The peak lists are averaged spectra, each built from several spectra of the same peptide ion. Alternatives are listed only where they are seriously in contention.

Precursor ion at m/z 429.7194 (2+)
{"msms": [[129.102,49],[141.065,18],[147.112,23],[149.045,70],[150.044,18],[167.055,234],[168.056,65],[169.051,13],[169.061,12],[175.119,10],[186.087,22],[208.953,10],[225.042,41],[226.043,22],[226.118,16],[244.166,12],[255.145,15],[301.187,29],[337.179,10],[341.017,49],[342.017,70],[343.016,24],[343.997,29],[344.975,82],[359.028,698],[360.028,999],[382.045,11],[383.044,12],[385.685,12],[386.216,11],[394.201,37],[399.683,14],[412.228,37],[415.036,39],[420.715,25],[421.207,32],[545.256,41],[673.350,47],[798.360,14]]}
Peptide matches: {"ANKDEGPK": "90%"}
Elemental formula: C35H59N11O14 | Monoisotopic mass: 857.4243 Da | Matched intensity: 12% | Backbone bonds with an ion: 6 of 7 | Protein: Replicative DNA helicase DnaB (dnaB, P0ACB0)
Assignments:
147.112: y_1
244.166: y_2
301.187: y_3
545.256: y_5
673.350: y_6
337.179: y_6++
394.201: y_7++
186.087: b_2
129.102: y_1-H2O
385.685: y_7-NH3++
169.061: b_2-NH3
420.715: precursor-H2O++
421.207: precursor-NH3++

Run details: The analysed material came from Escherichia coli. Fragmentation was done with HCD.